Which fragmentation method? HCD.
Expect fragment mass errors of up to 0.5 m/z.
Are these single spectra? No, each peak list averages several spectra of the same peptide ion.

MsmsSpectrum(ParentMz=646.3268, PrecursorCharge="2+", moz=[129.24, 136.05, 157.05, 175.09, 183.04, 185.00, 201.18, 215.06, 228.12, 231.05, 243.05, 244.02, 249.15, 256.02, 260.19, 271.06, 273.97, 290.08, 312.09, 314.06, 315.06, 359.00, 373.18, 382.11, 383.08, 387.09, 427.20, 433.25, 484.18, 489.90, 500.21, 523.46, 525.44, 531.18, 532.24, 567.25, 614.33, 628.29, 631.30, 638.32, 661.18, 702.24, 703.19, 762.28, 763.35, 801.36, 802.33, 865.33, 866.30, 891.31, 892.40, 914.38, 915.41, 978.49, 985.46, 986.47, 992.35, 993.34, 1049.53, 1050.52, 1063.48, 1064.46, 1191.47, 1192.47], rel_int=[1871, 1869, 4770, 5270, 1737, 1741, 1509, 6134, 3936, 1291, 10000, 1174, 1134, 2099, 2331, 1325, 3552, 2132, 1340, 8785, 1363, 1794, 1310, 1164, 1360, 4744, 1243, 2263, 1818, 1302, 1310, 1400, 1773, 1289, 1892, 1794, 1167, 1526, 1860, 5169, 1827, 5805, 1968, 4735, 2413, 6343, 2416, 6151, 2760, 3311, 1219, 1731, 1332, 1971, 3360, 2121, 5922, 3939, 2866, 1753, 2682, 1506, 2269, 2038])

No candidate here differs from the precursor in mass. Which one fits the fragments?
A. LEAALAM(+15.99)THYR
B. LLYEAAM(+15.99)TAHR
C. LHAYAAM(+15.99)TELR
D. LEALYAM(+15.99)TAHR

Answer: D, LEALYAM(+15.99)TAHR. Compare the matched b and y ions: 7 for A, 8 for B, 2 for C and 16 for D.

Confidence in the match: 99%
Ions assigned: 136.05 = imm Y | 157.05 = y(1)-H2O | 175.09 = y(1) | 215.06 = a(2) | 243.05 = b(2) | 312.09 = y(2) | 314.06 = b(3) | 383.08 = y(3) | 427.20 = b(4) | 433.25 = y(7)++ | 484.18 = y(4) | 489.90 = y(8)++ | 525.44 = y(9)++ | 631.30 = y(5) | 661.18 = b(6) | 702.24 = y(6) | 703.19 = y(6) iso1 | 865.33 = y(7) | 866.30 = y(7) iso1 | 978.49 = y(8) | 1049.53 = y(9) | 1050.52 = y(9) iso1